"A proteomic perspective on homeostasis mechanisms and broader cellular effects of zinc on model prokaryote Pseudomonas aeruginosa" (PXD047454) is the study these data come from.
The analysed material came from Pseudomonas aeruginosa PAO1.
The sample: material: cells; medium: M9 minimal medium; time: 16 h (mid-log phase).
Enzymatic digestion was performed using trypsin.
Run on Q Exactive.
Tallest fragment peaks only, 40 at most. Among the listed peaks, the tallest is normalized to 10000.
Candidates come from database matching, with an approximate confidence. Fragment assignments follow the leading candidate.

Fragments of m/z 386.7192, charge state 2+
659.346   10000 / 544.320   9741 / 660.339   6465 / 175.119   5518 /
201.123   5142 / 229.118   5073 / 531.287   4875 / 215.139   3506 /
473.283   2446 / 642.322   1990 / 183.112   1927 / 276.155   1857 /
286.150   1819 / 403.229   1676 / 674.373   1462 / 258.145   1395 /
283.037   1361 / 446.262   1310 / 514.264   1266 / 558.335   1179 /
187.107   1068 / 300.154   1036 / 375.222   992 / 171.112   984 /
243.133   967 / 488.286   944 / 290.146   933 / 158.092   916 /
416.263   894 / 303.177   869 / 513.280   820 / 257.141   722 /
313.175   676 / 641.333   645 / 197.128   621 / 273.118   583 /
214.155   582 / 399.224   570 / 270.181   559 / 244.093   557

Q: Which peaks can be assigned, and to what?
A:
175.119	y1 +R
303.177	y2 +Q
416.263	y3 +I
473.283	y4 +G
544.320	y5 +A
659.346	y6 +D
229.118	b2 +ID
300.154	b3 +A
158.092	y1-NH3
286.150	y2-NH3
641.333	y6-H2O
642.322	y6-NH3
201.123	a2
171.112	internal GI
244.093	internal DAG

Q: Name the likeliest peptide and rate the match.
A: IDAGIQR, 99%
Probable co-eluting peptide: VEVAVEK (2+), giving y2 276.155, y3 375.222, b4 399.224, y4 446.262, y6 674.373